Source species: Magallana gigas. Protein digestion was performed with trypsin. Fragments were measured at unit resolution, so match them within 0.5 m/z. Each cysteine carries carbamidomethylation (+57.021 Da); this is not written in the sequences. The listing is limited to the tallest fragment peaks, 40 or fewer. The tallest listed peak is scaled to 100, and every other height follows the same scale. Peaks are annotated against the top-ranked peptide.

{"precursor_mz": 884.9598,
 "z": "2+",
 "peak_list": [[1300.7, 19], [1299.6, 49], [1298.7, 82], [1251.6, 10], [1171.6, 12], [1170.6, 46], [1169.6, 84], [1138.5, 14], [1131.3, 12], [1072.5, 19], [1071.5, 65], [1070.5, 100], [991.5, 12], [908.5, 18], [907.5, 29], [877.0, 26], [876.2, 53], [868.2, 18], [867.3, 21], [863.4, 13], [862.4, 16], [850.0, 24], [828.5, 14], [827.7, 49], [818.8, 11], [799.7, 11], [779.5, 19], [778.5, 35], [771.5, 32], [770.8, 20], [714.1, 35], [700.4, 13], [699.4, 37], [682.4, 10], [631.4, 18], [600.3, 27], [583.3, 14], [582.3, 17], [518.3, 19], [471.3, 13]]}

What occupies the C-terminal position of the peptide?
K, lysine.

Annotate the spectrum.
m/z 518.3: y(6)
m/z 631.4: y(7) +L
m/z 778.5: y(8) +F
m/z 907.5: y(9) +E
m/z 1070.5: y(10) +Y
m/z 1169.6: y(11) +V
m/z 1298.7: y(12) +E
m/z 714.1: y(13)++ +K
m/z 827.7: y(15)++ +LN
m/z 471.3: b(4)
m/z 600.3: b(5) +E
m/z 699.4: b(6) +V
m/z 862.4: b(7) +Y
m/z 991.5: b(8) +E
m/z 1138.5: b(9) +F
m/z 1251.6: b(10) +L
m/z 582.3: b(5)-H2O
m/z 682.4: b(6)-NH3
m/z 876.2: prec-H2O++
m/z 700.4: b(6) isotope
m/z 779.5: y(8) isotope
m/z 908.5: y(9) isotope
m/z 1071.5: y(10) isotope
m/z 1170.6: y(11) isotope
m/z 1299.6: y(12) isotope

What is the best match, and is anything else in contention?
1. DLNKEVYEFLATAGAK (0.99)

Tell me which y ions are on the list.
y6, y7, y8, y9, y10, y11, y12, y13 and y15.

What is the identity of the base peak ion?
The identity of the m/z 1070.5 peak is y(10): the last 10 residues (YEFLATAGAK), charge 1+.

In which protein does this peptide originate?
Aconitate hydratase, mitochondrial (CGI_10020381, K1QMY1), residues 146 to 161; it is shared, with other genes numbering 2.

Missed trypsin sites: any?
1, located after K4.